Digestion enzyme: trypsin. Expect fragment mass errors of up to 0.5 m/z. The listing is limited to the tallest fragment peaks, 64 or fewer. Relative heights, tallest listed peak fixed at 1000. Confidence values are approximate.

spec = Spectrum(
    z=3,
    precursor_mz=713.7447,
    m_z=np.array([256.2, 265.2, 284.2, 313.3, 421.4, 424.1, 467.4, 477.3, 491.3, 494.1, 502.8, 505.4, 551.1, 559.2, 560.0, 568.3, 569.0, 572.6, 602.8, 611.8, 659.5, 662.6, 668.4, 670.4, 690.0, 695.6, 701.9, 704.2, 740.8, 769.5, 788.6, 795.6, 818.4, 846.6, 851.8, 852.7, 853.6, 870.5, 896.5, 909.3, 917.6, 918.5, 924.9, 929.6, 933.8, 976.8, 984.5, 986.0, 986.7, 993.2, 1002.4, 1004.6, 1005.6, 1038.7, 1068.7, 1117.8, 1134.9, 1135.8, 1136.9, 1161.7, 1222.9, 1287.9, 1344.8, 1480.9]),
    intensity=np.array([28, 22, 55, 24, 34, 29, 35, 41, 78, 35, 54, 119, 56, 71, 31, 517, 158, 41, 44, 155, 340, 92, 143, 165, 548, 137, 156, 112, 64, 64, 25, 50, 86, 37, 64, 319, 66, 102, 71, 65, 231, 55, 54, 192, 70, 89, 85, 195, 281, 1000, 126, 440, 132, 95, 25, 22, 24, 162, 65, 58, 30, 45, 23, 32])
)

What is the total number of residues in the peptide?
Peptide length = 20 residues.

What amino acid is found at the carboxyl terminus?
Lysine [K].

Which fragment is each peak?
- 659.5: y6
- 795.6: y7
- 852.7: y8
- 1038.7: y9
- 1135.8: y10
- 568.3: y10 2+
- 1222.9: y11
- 611.8: y11 2+
- 818.4: y15 2+
- 929.6: y17 2+
- 986.0: y18 2+
- 690.0: y19 3+
- 505.4: b5
- 917.6: b9
- 1004.6: b10
- 502.8: b10 2+
- 1287.9: b12
- 1344.8: b13
- 1480.9: b14
- 993.2: b19 2+
- 662.6: b19 3+
- 1117.8: y10-H2O
- 668.4: y12-H2O 2+
- 853.6: y8 13C
- 918.5: b9 13C
- 1005.6: b10 13C
- 1136.9: y10 13C

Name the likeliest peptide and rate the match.
APIGR[+10.0083]PSPMSPWGK[+8.0142]PTLGK[+8.0142]K[+8.0142]
Match probability: 99%
Next best: n/a

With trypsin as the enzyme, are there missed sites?
No missed cleavages.

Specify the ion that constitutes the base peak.
The annotation at m/z 993.2 is b19 2+, which stands for the first 19 residues (APIGRPSPMSPWGKPTLGK), charge 2+.

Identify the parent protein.
Large ribosomal subunit protein uL2 (rplB, A6QJ89), residues 239 to 258.

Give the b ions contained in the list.
b5, b9, b10, b12, b13, b14 and b19.